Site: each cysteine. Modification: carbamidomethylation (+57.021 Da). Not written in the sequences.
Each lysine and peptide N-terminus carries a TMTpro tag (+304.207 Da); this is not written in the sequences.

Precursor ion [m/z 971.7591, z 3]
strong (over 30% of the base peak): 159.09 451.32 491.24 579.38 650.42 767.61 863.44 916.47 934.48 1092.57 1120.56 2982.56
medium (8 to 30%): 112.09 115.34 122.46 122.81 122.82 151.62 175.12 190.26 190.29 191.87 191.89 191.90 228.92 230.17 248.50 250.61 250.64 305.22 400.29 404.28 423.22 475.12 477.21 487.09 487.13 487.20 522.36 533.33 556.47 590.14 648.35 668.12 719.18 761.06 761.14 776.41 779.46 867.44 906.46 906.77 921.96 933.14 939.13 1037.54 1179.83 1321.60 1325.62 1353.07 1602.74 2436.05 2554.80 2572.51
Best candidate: VEDQSAWPS(ph)M(ox)DDDEEEAGAK (very high)
Elemental formula: C106[13C]14H184N25[15N]4O50PS; Calculated monoisotopic mass: 2912.2556 Da; Error: -0.1 ppm; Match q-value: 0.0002; Organism: Mus musculus; Measured neutral mass: 2912.255 Da
Explained peaks: b6 934.48 | y3 579.38 | y1 451.32 | y4 650.42 | b7 1120.56 | immonium W 159.09 | a7 1092.57 | b6-H2O 916.47 | b5 863.44 | y5 779.46 | b4 776.41 | b3 648.35 | b1 404.28 | whole tag 305.22 | y2 522.36 | y7 1037.54 | b2 533.33

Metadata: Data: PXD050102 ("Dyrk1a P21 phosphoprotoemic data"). The sample was obtained from Mus musculus. Experimental condition: material: whole brain; time: postnatal day 21; extract: phosphopeptide immunoaffinity enrichment. The protein sample was treated with trypsin for digestion. Spectra from Orbitrap Fusion, fragmentation method HCD.